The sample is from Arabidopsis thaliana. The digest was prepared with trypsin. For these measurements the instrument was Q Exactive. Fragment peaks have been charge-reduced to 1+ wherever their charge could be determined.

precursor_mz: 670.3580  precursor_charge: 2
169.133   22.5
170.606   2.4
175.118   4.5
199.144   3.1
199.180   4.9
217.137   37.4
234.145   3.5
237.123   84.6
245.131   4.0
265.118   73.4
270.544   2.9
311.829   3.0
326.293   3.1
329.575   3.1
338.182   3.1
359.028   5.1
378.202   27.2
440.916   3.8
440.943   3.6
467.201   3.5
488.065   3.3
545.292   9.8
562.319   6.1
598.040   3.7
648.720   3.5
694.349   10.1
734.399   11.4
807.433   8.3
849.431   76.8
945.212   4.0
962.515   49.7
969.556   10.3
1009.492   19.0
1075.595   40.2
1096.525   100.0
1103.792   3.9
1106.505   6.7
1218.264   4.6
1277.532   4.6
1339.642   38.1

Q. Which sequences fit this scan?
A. TYLIDATSLQSK
Posterior probability: 0.99

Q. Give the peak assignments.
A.
234.145: y2
562.319: y5
734.399: y7
849.431: y8
962.515: y9
1075.595: y10
265.118: b2
378.202: b3
545.292: y5-NH3
237.123: a2

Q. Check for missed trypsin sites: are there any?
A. None present.